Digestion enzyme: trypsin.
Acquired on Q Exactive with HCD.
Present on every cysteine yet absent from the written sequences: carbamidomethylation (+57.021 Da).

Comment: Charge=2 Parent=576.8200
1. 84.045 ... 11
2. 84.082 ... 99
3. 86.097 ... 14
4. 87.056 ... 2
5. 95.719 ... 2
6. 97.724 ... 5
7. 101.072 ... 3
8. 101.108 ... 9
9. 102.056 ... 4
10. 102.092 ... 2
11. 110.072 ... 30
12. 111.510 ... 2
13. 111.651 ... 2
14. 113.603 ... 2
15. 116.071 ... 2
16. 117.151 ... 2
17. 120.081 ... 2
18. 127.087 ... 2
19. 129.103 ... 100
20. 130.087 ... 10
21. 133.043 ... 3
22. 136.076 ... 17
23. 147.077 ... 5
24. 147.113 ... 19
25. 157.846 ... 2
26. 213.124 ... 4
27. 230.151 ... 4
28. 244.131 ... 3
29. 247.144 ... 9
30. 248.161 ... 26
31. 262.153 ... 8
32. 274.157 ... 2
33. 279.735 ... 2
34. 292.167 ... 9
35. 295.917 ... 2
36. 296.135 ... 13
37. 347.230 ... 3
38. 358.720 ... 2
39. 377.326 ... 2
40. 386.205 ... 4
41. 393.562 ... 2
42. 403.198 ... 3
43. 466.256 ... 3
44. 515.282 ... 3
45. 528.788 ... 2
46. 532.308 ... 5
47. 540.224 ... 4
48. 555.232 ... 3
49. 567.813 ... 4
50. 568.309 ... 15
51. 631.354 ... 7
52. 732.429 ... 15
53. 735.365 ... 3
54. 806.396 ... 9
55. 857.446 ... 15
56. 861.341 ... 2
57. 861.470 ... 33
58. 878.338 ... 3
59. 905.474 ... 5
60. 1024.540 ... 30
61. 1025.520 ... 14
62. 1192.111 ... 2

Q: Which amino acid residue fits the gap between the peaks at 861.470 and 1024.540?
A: The gap equals 163.070 and corresponds to tyrosine (Y), which has a residue mass of 163.063.

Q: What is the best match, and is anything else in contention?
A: KYESINAVTK [confident, 99%]

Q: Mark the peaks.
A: 84.045 E-H2O immonium | 84.082 K-NH3 immonium | 86.097 L/I immonium | 87.056 N immonium | 101.108 a1 | 102.056 E immonium | 129.103 y1-H2O | 130.087 y1-NH3 | 136.076 Y immonium | 147.113 y1 | 230.151 y2-H2O | 248.161 y2 | 274.157 b2-H2O | 292.167 b2 | 347.230 y3 | 386.205 SINA internal | 403.198 b3-H2O | 515.282 y5-NH3 | 532.308 y5 | 567.813 parent-H2O²⁺ | 568.309 parent-NH3²⁺ | 732.429 y7 | 735.365 b6 | 861.470 y8 | 905.474 b8 | 1024.540 y9

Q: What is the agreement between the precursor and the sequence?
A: From the calculated m/z, 576.8166, an error of +5.9 ppm follows.

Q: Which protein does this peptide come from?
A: Actin-related protein 3 (NEMVEDRAFT_v1g165941, A7S3B3), residues 255 to 264.

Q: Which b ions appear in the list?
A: b2, b6 and b8.